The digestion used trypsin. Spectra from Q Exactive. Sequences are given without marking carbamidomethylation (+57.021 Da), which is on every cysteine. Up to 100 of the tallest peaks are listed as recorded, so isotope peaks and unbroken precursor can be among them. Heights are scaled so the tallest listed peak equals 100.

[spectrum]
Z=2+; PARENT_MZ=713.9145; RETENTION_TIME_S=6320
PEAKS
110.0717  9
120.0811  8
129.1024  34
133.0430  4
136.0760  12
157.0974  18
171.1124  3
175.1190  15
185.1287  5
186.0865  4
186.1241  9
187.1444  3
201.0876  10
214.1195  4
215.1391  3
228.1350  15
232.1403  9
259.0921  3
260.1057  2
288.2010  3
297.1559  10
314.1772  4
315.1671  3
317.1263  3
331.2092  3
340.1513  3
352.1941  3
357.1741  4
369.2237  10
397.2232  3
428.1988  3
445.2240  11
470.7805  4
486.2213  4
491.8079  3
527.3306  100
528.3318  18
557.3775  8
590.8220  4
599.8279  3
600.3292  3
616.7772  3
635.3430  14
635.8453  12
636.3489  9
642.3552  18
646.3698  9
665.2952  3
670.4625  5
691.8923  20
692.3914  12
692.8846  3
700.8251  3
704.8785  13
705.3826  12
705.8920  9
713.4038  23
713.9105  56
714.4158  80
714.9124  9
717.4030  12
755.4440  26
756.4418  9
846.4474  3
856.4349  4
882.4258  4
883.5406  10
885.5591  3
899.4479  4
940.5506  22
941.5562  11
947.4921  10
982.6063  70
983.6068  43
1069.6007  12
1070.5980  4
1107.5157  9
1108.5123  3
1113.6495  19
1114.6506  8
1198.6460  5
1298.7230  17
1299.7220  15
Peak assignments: -
Match: no confident match
Precursor neutral mass: 1425.814 Da